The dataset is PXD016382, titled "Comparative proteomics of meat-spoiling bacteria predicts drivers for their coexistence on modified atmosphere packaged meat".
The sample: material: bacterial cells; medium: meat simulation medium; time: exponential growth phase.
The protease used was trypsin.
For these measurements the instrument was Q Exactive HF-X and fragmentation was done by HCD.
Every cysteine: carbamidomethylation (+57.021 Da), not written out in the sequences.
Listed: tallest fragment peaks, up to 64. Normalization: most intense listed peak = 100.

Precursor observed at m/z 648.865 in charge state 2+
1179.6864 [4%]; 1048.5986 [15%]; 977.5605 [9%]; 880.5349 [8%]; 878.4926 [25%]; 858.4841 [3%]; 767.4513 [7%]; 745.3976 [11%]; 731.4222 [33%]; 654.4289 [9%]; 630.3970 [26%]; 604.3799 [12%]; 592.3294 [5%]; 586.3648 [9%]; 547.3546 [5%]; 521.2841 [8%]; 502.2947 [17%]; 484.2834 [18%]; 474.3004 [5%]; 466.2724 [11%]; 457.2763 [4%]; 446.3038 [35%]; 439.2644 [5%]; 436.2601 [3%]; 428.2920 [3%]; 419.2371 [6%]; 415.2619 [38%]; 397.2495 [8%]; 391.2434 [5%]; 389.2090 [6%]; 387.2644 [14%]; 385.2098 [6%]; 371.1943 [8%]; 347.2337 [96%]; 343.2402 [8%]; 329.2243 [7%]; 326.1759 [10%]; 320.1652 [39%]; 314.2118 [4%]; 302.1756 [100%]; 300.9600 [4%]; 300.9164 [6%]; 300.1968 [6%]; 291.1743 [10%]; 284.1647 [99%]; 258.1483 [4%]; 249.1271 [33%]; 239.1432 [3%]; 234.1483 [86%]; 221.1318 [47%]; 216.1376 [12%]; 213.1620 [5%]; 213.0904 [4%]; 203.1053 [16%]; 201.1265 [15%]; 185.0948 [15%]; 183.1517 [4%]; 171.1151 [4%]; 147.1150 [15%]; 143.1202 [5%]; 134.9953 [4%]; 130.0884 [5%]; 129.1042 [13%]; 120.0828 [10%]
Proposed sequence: TFAVFPIGSVMK 99%
Chemical formula: C62H97N13O15S
Monoisotopic mass: 1295.6948 Da
Residues the ladder does not order: T1-F2, P6-I7, G8-M11
Assignments: 147.1150 = y1+, 521.2841 = y5+, 731.4222 = y7+, 878.4926 = y8+, 977.5605 = y9+, 1048.5986 = y10+, 249.1271 = b2+, 320.1652 = b3+, 419.2371 = b4+, 129.1042 = y1-H2O+, 130.0884 = y1-NH3+, 221.1318 = a2+, 258.1483 = int(IGS), 120.0828 = immonium F